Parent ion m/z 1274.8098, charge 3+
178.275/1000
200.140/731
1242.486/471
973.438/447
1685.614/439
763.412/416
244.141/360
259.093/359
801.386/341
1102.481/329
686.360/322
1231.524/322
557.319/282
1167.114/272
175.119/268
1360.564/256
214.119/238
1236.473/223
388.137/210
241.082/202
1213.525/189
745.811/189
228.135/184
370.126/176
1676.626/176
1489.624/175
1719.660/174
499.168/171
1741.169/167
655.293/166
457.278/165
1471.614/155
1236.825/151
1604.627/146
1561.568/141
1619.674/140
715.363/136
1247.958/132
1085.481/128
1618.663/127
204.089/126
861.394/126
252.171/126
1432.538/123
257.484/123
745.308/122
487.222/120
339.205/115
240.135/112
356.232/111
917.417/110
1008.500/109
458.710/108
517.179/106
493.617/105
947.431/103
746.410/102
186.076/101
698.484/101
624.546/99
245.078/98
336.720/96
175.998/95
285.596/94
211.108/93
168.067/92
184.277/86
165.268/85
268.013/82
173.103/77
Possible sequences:
1) NLKTEEEEEEEEEEEEDDEEEEGDDEGQKS[Phospho]R, probability 99%
Molecular formula: C145H221N38O81P | Monoisotopic mass: 3821.4080 Da | Precursor mass error: -0.1 ppm | Intensity explained: 60% | Cleavages seen: 13 of 30 | Observed mass: 3821.408 Da
Annotation: 175.119 is y1, 200.140 is a2, 211.108 is b2-NH3, 228.135 is b2, 241.082 is int. EE-H2O, 244.141 is y2-H3PO4, 245.078 is int. ED, 259.093 is int. EE, 339.205 is b3-NH3, 356.232 is b3, 370.126 is int. EEE-H2O, 388.137 is int. EEE, 457.278 is b4, 458.710 is y8-H3PO4 2+, 487.222 is b8 2+, 499.168 is y8-NH3 2+, 517.179 is int. EEEE, 557.319 is y5-H3PO4, 655.293 is y5, 686.360 is y6-H3PO4, 715.363 is b6, 745.308 is b12 2+, 745.811 is b12 2+ isotope, 801.386 is y7-H3PO4, 973.438 is b8, 1085.481 is b9-NH3, 1102.481 is b9, 1213.525 is b10-H2O, 1231.524 is b10, 1360.564 is b11, 1471.614 is b12-H2O, 1489.624 is b12, 1604.627 is y14-H3PO4, 1618.663 is b13, 1619.674 is b13 isotope, 1685.614 is y14-NH3, 1719.660 is y15-H3PO4, 1741.169 is b29 2+

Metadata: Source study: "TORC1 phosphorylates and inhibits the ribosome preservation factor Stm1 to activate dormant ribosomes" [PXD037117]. Species listed for the study: Saccharomyces cerevisiae and Homo sapiens. Source instrument: Orbitrap Fusion Lumos.